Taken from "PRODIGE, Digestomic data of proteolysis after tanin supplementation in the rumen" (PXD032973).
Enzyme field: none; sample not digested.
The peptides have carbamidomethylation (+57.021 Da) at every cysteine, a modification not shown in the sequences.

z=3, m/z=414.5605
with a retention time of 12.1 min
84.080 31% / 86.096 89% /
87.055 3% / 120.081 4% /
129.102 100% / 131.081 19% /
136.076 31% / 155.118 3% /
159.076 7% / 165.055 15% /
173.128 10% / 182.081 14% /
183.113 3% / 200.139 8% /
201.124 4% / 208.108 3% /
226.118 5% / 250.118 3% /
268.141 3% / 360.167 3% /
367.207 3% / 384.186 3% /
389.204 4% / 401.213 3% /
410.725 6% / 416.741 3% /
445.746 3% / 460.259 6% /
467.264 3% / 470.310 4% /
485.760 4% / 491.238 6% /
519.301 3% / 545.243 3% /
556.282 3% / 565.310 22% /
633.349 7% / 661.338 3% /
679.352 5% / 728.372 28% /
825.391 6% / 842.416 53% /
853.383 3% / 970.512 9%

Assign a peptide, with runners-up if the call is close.
1) LSAKNYGRAVY [0.99]

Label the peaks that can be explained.
- 86.096: imm L/I
- 842.416: y7
- 136.076: imm Y
- 84.080: imm K-NH3
- 728.372: y6
- 565.310: y5
- 131.081: int SA-CO
- 182.081: y1
- 173.128: a2
- 970.512: y8
- 200.139: int AK
- 159.076: int SA
- 491.238: int NYGR
- 825.391: y7-NH3
- 201.124: b2
- 485.760: y8^2
- 401.213: int SAKN
- 445.746: b8^2
- 183.113: b2-H2O
- 556.282: y10-NH3^2
- 87.055: imm N

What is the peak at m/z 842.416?
The peak at m/z 842.416 comes from y7, that is, the last 7 residues (NYGRAVY), charge 1+.